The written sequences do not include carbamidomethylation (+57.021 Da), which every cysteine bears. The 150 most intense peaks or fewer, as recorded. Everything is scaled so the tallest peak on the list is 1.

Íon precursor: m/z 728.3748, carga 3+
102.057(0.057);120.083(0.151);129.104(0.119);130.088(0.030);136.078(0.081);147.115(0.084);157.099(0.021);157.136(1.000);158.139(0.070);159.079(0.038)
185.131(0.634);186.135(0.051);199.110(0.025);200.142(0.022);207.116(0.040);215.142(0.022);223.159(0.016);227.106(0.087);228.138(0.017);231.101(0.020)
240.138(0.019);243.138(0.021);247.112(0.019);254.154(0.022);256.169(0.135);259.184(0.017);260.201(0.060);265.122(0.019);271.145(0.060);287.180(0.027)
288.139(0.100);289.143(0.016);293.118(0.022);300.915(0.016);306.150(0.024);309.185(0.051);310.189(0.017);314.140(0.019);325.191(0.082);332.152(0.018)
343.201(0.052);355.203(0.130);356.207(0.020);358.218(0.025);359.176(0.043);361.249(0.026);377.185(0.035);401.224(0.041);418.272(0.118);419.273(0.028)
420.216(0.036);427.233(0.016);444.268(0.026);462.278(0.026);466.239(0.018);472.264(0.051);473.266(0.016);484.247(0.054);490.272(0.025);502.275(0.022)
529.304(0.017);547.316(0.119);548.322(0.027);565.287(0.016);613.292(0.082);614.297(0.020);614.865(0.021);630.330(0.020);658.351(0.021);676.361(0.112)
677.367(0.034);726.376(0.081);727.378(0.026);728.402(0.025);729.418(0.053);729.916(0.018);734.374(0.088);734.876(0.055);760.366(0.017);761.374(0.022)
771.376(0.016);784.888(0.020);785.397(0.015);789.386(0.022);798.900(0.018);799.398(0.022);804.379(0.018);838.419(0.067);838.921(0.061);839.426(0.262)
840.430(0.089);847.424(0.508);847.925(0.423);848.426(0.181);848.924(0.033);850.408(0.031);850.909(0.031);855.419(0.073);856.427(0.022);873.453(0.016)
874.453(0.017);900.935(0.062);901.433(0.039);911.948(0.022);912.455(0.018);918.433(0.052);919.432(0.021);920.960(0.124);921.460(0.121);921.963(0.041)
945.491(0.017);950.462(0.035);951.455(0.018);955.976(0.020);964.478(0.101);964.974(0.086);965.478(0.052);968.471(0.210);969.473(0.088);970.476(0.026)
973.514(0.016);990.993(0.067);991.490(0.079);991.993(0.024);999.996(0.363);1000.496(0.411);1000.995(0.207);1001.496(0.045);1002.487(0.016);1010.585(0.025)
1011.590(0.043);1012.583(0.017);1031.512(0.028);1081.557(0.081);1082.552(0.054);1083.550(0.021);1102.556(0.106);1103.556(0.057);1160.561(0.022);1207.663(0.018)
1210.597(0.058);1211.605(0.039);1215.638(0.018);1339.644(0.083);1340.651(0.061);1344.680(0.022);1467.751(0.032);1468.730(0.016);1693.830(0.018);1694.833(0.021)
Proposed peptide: AIASFPEKEEIEYEEGTIK
Chance of being right: 99%
Could also be: n/a
Mods: none
Precursor error: +15.8 ppm
Cleavages seen: 17 of 18
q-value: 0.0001
From protein: GTPase Der (der, A0A1D2JX04)
Location: 159-177
Species: Brochothrix thermosphacta
Measured neutral mass: 2182.103 Da
Order not fixed by the main ion series: A1-I2
Peak labels: 157.136 (a2) | 185.131 (b2) | 847.424 (y14(2+)) | 847.925 (y14(2+) 13C) | 1000.496 (y17(2+) 13C) | 999.996 (y17(2+)) | 839.426 (y7) | 968.471 (y8) | 1000.995 (y17(2+) 13C2) | 848.426 (y14(2+) 13C2) | 120.083 (immonium F) | 256.169 (b3) | 355.203 (internal PEK) | 920.960 (y15(2+)) | 921.460 (y15(2+) 13C) | 129.104 (y1-H2O) | 547.316 (y5) | 418.272 (y4) | 676.361 (y6) | 1102.556 (b10) | 964.478 (y16(2+)) | 288.139 (internal ASF-H2O) | 840.430 (y7 13C) | 734.374 (y12(2+)) | 969.473 (y8 13C) | 227.106 (internal PE) | 964.974 (y16(2+) 13C) | 147.115 (y1) | 1339.644 (y11) | 325.191 (b4-H2O) | 613.292 (internal PEKEE) | 1081.557 (y9) | 726.376 (internal PEKEEI) | 136.078 (immonium Y) | 991.490 (y17-H2O(2+) 13C) | 158.139 (a2 13C) | 838.419 (y14-H2O(2+)) | 990.993 (y17-H2O(2+)) | 1340.651 (y11 13C) | 838.921 (y14-H2O(2+) 13C) | 260.201 (y2) | 1210.597 (y10) | 102.057 (immonium E) | 1103.556 (b10 13C) | 734.876 (y12(2+) 13C) | 1082.552 (y9 13C) | 484.247 (internal PEKE) | 965.478 (y16(2+) 13C2) | 343.201 (b4) | 186.135 (b2 13C) | 472.264 (b5-H2O) | 1001.496 (y17(2+) 13C3) | 921.963 (y15(2+) 13C2) | 1211.605 (y10 13C) | 159.079 (internal AS) | 420.216 (y7(2+)) | 950.462 (y8-H2O) | 677.367 (y6 13C) | 848.924 (y14(2+) 13C3) | 1467.751 (y12) | 130.088 (y1-NH3) | 419.273 (y4 13C) | 548.322 (y5 13C) | 462.278 (a5) | 970.476 (y8 13C2) | 727.378 (internal PEKEEI 13C) | 361.249 (y3) | 199.110 (internal PE-CO) | 490.272 (b5) | 991.993 (y17-H2O(2+) 13C2) | 306.150 (internal ASF) | 799.398 (y13(2+) 13C) | 215.142 (internal TI) | 293.118 (internal EY) | 502.275 (internal FPEK) | 1344.680 (b12) | 911.948 (y15-H2O(2+)) | 658.351 (y6-H2O) | 243.138 (internal EI) | 1694.833 (y14 13C) | 1083.550 (y9 13C2) | 614.297 (internal PEKEE 13C) | 356.207 (internal PEK 13C) | 265.122 (internal EY-CO) | 798.900 (y13(2+)) | 912.455 (y15-H2O(2+) 13C) | 1215.638 (b11) | 1693.830 (y14) | 529.304 (y5-H2O) | 973.514 (b9) | 289.143 (internal ASF-H2O 13C) | 473.266 (b5-H2O 13C)

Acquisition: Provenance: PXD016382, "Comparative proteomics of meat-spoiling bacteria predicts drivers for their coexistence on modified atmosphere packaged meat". The sample: material: bacterial cells; medium: meat simulation medium; time: exponential growth phase. Enzyme used for proteolysis: trypsin. MS/MS on Q Exactive HF-X, fragmentation by HCD.